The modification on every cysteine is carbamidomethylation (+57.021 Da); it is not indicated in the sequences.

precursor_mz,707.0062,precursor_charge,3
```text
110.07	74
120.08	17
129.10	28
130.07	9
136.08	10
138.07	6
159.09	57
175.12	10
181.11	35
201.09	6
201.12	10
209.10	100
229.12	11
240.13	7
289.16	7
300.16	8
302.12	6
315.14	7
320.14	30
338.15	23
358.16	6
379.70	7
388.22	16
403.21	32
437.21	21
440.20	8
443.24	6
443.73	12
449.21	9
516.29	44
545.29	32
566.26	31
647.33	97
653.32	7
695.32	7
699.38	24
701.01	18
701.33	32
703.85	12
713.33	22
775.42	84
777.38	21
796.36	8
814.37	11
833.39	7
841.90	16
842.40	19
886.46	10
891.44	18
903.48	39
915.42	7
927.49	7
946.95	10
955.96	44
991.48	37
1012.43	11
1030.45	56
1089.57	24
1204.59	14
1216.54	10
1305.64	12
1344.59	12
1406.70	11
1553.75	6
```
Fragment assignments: 209.10 b(2) | 110.07 imm H | 159.09 imm W | 1030.45 b(9) | 955.96 y(15)++ | 903.48 y(7) | 991.48 y(16)++ | 181.11 a(2) | 545.29 y(8)++ | 701.33 prec-NH3+++ | 566.26 b(5) | 320.14 b(3)-H2O | 1089.57 y(8) | 338.15 b(3) | 713.33 b(6) | 437.21 b(4) | 777.38 y(12)++ | 842.40 y(13)++ isotope | 891.44 y(14)++ | 701.01 prec-H2O+++ | 120.08 imm F | 841.90 y(13)++ | 1204.59 y(9) | 1305.64 y(10) | 443.73 y(7)-NH3++ | 703.85 y(11)++ | 814.37 b(7) | 1406.70 y(11) | 1012.43 b(9)-H2O | 886.46 y(7)-NH3 | 946.95 y(15)-H2O++ | 1216.54 b(10) | 175.12 y(1) | 449.21 b(8)-H2O++ | 300.16 internal AEV | 796.36 b(7)-H2O | 695.32 b(6)-H2O | 915.42 b(8) | 653.32 y(10)++ | 833.39 y(13)-NH3++ | 1553.75 y(12) | 201.09 internal AE | 302.12 internal DW | 358.16 internal EVE | 443.24 y(3)-NH3
Leading candidate: HAEVEFTTDWQ(deam)KDAERR
Posterior probability: 0.70
Alternatives: HAEVEFTTDWQKDAER(cit)R [0.15]
These differ only in where the modification sits.
Source protein: CCA tRNA nucleotidyltransferase 1, mitochondrial (TRNT1, Q96Q11)
Observed mass: 2117.997 Da

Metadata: Sample origin: Homo sapiens. Proteins were cut into peptides with trypsin. Tandem mass spectra were obtained by HCD.